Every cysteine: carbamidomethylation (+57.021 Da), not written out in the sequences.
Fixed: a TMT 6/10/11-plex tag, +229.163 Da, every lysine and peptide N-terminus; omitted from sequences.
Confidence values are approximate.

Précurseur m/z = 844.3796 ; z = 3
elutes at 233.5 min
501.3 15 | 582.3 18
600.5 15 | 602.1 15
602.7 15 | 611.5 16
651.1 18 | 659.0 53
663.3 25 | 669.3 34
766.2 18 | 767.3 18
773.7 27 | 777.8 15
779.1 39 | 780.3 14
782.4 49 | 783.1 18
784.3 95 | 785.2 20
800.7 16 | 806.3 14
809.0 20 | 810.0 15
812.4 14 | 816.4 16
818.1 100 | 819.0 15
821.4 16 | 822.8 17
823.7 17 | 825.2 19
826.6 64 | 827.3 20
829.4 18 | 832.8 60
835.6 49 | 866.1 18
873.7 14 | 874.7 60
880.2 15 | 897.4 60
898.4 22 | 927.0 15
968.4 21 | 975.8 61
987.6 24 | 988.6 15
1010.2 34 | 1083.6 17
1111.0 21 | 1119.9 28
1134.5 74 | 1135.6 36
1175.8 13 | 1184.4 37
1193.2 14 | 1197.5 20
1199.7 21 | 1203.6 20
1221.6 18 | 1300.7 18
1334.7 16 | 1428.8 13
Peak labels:
582.3	y5+
659.0	b10-H2O++
669.3	y6+
782.4	b12++
784.3	y7+
785.2	y7+ M+1
809.0	b13-H2O++
818.1	b13++
874.7	b14++
897.4	y8+
898.4	y8+ M+1
968.4	y9+
975.8	b16++
987.6	b7+
988.6	b7+ M+1
1010.2	b17-H2O++
1083.6	y10+
1134.5	b8+
1135.6	b8+ M+1
1193.2	b20++
1197.5	y11+
1203.6	b9-H2O+
1221.6	b9+
1334.7	b10+
Best hit: LLEDGDDFSLNDALDSSNSM(ox)Q
Conf.: 0.99
Calculated mass: 2530.1220 Da | Cleavages seen: 11 of 20 | From protein: Keratin, type I cytoskeletal 18 (Krt18, Q5BJY9) | Location: 376-396 | Taxon: Rattus norvegicus | Measured neutral mass: 2530.117 Da | Specificity: one end was not made by the enzyme

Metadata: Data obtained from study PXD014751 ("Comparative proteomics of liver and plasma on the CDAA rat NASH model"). The material is from Rattus norvegicus. Recorded for this sample: strain: Han Wistar (RjHan:WI); time: 12 weeks on diet; diet: CDAA and CSAA animals mixed in one TMT plex. Proteins were subjected to digestion with trypsin. Fragmentation was carried out by CID, with Orbitrap Fusion Lumos as the instrument. Fragment tolerance: 0.5 m/z.